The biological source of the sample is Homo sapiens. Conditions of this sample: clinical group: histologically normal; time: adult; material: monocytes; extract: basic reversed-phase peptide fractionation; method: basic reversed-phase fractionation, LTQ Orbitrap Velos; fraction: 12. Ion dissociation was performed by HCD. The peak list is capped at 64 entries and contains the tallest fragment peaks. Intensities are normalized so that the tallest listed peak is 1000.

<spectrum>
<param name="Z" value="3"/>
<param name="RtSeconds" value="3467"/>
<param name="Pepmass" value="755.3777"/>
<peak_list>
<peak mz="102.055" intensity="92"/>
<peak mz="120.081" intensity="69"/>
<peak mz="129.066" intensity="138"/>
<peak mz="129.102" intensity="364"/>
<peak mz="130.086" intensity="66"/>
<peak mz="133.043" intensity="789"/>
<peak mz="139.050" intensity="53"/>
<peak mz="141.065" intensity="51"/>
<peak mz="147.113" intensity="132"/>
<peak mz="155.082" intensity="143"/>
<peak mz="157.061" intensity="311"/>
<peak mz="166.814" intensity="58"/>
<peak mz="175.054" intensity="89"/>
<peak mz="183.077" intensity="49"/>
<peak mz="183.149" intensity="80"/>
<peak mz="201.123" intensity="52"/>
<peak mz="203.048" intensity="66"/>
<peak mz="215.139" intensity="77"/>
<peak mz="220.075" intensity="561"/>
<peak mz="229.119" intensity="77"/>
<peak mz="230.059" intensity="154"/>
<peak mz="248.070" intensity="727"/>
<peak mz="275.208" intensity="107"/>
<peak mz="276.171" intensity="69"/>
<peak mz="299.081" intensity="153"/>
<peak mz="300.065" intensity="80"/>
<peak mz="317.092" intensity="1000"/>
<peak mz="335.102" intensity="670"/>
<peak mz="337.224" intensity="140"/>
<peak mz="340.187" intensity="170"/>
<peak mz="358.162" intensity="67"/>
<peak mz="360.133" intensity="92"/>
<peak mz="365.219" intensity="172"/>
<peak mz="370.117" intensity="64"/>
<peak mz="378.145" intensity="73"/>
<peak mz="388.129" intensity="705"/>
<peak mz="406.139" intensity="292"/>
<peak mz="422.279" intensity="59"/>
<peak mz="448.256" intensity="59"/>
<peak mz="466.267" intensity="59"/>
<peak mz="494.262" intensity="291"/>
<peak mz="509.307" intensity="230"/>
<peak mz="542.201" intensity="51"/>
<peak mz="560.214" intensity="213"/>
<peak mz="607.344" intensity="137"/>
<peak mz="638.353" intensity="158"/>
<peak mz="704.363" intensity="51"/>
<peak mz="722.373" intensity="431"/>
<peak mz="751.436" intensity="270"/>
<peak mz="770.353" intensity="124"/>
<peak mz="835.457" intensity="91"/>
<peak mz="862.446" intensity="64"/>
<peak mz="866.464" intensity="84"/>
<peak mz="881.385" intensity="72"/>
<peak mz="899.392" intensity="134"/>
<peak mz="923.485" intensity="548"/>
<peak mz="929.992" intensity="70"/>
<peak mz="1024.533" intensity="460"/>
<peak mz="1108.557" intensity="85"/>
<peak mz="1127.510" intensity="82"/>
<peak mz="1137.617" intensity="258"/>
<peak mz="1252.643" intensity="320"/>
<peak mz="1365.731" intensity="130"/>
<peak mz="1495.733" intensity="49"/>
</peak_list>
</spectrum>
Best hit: C(+57.02)SSAPGPLELDLTGDLESFKK
Certainty: near certain, 99%
Mods: carbamidomethylation on C1; Calculated monoisotopic mass: 2263.1042 Da; Intensity explained: 82%; From protein: Rho GDP-dissociation inhibitor 1 (ARHGDIA, P52565); Residues: 79-99; Species: Homo sapiens; Observed mass: 2263.111 Da
Annotated peaks: 102.055 = immonium E; 120.081 = immonium F; 129.102 = y1-H2O; 130.086 = y1-NH3; 133.043 = a1; 147.113 = y1; 155.082 = internal-PG; 201.123 = internal-LD-CO; 215.139 = internal-LT; 220.075 = a2; 229.119 = internal-LD; 230.059 = b2-H2O; 248.070 = b2; 275.208 = y2; 276.171 = internal-FK; 317.092 = b3-H2O; 335.102 = b3; 340.187 = internal-PLE; 358.162 = internal-ELD; 365.219 = internal-PGPL; 378.145 = a4; 388.129 = b4-H2O; 406.139 = b4; 422.279 = y3; 494.262 = internal-PGPLE; 509.307 = y4; 542.201 = b6-H2O; 560.214 = b6; 607.344 = internal-PGPLEL; 638.353 = y5; 751.436 = y6; 770.353 = b8; 866.464 = y7; 881.385 = b9-H2O; 899.392 = b9; 923.485 = y8; 929.992 = y17++; 1024.533 = y9; 1127.510 = b11; 1137.617 = y10; 1252.643 = y11; 1365.731 = y12